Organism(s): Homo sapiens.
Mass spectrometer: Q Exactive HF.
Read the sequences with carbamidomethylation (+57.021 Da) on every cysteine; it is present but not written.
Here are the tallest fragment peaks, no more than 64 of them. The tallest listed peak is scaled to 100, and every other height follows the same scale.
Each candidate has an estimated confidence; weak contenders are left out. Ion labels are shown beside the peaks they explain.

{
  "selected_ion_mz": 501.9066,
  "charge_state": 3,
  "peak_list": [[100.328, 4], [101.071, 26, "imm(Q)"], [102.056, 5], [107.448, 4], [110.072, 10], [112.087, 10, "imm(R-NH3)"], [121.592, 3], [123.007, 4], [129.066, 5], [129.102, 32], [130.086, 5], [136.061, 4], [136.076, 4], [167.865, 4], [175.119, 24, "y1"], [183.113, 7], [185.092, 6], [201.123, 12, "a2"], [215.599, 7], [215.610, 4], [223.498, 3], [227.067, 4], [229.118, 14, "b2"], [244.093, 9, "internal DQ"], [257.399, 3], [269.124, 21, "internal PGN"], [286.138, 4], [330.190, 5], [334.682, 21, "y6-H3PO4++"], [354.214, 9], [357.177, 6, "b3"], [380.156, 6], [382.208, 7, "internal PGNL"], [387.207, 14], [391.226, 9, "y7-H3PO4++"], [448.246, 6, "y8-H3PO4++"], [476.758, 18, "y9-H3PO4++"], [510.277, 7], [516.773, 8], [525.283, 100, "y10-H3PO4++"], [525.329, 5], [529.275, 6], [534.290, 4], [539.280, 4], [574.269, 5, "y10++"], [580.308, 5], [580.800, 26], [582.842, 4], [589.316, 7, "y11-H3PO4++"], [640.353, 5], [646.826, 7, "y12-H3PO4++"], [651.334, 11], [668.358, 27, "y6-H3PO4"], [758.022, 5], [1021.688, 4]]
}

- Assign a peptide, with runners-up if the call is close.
  LDQPGNLPGS[+79.9663]NRR (99%)

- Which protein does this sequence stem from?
  Proliferation marker protein Ki-67 (MKI67, P46013), residues 1806 to 1818.